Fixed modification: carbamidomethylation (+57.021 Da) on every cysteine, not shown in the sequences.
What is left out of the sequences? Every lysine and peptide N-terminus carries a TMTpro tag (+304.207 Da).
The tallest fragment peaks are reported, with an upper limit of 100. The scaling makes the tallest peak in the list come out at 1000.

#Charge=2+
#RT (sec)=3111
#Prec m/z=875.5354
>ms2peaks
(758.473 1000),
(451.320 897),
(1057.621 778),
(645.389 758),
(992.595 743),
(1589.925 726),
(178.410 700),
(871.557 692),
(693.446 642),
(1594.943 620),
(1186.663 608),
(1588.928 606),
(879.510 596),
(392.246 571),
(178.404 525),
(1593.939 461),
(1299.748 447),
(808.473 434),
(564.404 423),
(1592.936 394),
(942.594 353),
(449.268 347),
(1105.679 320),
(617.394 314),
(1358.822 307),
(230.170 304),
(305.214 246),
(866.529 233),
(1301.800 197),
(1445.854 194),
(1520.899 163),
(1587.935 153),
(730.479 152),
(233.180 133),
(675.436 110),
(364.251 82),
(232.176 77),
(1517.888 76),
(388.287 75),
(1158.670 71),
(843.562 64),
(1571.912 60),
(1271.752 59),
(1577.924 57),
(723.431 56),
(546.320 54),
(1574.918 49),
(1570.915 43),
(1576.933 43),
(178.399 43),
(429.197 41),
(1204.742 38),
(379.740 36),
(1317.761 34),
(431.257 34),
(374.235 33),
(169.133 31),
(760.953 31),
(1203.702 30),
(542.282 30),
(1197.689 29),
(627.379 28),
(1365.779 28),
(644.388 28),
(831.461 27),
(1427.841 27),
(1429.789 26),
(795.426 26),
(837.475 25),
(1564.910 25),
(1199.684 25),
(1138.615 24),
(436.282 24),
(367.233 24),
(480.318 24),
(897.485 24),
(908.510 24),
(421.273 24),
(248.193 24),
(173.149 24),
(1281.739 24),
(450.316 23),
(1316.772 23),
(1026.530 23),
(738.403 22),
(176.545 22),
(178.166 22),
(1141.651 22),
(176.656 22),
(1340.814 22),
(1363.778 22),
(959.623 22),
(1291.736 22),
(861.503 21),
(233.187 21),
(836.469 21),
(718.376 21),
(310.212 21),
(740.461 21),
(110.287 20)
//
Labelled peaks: 451.32 [y1 +K], 564.40 [y2 +I], 693.45 [y3 +E], 808.47 [y4 +D], 879.51 [y5 +A], 992.60 [y6 +L], 1105.68 [y7 +I], 1204.74 [y8 +V], 1301.80 [y9 +P], 1358.82 [y10 +G], 392.25 [b1 +S], 449.27 [b2 +G], 546.32 [b3 +P], 645.39 [b4 +V], 758.47 [b5 +I], 871.56 [b6 +L], 942.59 [b7 +A], 1057.62 [b8 +D], 1186.66 [b9 +E], 1299.75 [b10 +I], 675.44 [y3-H2O], 861.50 [y5-H2O], 1340.81 [y10-H2O], 431.26 [b2-H2O], 627.38 [b4-H2O], 740.46 [b5-H2O], 1281.74 [b10-H2O], 364.25 [a1], 421.27 [a2], 617.39 [a4], 730.48 [a5], 843.56 [a6], 1158.67 [a9], 1271.75 [a10], 866.53 [prec-H2O++], 310.21 [internal-PVI], 367.23 [internal-GPVI], 429.20 [internal-LADE], 305.21 [whole tag]
Best candidate: SGPVILADEIK (firm, 99%)
PTMs: only the fixed ones
Theoretical neutral mass: 1749.0533 Da
Bonds covered: 10 of 10
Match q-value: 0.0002
Observed mass: 1749.056 Da
Order not shown by the fragments: none

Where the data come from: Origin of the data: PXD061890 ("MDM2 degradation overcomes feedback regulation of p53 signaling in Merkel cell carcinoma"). Taxonomy: Homo sapiens. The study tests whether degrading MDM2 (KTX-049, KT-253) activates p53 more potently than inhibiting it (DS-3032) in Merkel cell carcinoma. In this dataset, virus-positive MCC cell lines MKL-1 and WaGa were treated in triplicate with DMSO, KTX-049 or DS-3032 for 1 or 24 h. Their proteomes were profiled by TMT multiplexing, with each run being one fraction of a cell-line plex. Digestion: trypsin. The instrument in this experiment was Orbitrap Fusion Lumos; ions were fragmented by HCD.